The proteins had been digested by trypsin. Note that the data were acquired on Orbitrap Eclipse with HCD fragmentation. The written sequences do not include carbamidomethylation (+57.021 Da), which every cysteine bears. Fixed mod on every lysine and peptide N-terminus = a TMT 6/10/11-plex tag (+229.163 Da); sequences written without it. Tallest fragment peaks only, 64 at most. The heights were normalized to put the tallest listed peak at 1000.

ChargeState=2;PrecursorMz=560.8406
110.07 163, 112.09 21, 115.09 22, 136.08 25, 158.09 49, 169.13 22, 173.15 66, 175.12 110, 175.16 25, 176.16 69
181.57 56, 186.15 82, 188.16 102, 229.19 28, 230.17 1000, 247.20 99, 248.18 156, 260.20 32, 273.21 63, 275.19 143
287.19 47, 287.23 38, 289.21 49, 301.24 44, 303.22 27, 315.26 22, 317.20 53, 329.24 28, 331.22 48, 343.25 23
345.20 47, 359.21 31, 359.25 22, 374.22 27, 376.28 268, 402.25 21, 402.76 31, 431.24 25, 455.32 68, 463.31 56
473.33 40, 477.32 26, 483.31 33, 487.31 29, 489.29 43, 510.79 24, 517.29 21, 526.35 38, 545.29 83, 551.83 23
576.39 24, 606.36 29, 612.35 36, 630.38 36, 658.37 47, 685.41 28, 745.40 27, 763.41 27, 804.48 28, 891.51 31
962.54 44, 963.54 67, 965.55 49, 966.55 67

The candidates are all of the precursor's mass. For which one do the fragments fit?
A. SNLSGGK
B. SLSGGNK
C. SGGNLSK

C, i.e. SGGNLSK.

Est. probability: 99%
Identified fragments:
230.17  cleaved tag
289.21  a1
317.20  b1
359.25  y1-NH3
374.22  b2
376.28  y1
431.24  b3
463.31  y2
517.29  a4
545.29  b4
576.39  y3
630.38  a5
658.37  b5
745.40  b6
804.48  y6